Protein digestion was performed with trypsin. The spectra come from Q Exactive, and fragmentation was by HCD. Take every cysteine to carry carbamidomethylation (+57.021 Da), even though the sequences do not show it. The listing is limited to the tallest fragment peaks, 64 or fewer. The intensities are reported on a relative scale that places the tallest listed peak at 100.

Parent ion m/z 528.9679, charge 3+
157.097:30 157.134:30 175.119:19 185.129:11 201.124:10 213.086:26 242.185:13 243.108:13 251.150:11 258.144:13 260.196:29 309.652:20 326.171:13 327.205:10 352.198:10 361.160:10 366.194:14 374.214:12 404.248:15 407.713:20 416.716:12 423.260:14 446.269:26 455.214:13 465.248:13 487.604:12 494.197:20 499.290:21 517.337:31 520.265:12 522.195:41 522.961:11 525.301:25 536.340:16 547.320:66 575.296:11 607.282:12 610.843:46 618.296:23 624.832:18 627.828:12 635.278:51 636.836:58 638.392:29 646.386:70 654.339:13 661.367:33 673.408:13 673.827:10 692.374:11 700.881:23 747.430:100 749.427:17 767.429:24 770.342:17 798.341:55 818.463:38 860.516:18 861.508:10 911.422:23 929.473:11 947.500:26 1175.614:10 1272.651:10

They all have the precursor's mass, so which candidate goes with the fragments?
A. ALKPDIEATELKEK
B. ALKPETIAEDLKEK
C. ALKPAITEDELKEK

Pick A, ALKPDIEATELKEK. How many b and y ions match? 15 for A, 7 for B and 8 for C.

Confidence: near certain
Fragment ions: 404.248 = y3, 517.337 = y4, 646.386 = y5, 747.430 = y6, 374.214 = y6^2+, 818.463 = y7, 947.500 = y8, 1175.614 = y10, 1272.651 = y11, 636.836 = y11^2+, 700.881 = y12^2+, 185.129 = b2, 525.301 = b5, 638.392 = b6, 767.429 = b7, 258.144 = y2-18, 465.248 = y8-18^2+, 627.828 = y11-18^2+, 692.374 = y12-17^2+, 749.427 = b7-18, 157.134 = a2, 522.961 = prec-18^3+, 213.086 = internal PD, 242.185 = internal LK, 326.171 = internal PDI, 455.214 = internal PDIE